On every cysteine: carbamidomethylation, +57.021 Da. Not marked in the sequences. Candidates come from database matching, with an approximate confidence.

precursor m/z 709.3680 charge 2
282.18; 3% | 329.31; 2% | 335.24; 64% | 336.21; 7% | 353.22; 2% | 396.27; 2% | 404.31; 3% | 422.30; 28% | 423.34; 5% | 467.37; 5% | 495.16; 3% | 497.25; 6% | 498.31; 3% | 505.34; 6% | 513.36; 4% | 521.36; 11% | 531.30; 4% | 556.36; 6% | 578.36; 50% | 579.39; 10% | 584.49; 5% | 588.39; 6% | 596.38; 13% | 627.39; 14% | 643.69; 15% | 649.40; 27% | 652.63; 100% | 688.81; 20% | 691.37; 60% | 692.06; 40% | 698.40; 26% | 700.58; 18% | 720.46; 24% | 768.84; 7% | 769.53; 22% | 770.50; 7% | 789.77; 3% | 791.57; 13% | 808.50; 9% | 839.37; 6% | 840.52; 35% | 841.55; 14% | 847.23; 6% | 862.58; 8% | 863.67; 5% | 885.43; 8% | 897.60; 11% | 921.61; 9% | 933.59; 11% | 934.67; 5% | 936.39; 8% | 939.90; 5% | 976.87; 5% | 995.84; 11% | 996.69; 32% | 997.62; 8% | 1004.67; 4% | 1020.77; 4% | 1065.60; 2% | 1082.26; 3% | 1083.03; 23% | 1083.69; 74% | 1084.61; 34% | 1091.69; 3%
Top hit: (carb)-APTTAAAAAAGVSSTK (90%)
Modified residues: carbamylation on the N-terminus; Elemental formula: C58H100N18O23; Error: +0.4 ppm; Intensity explained: 68%; Bond coverage: 11 of 15; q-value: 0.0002; Organism: Homo sapiens; Order taken from the database: P2-T4, S14-K16
Marked peaks:
mz,ion
335.24,y3
404.31,y4-H2O
422.30,y4
423.34,y4 13C
521.36,y5
556.36,b6
578.36,y6
579.39,y6 13C
627.39,b7
649.40,y7
652.63,y15²⁺
698.40,b8
700.58,p-H2O²⁺
720.46,y8
769.53,b9
770.50,b9 13C
791.57,y9
840.52,b10
841.55,b10 13C
862.58,y10
863.67,y10 13C
897.60,b11
933.59,y11
934.67,y11 13C
996.69,b12
997.62,b12 13C
1004.67,y12
1065.60,b13-H2O
1083.69,b13
1084.61,b13 13C

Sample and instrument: The study's record names Homo sapiens and Mus musculus. Proteins were subjected to digestion with trypsin. The fragment scans are low resolution (about ±0.5 m/z).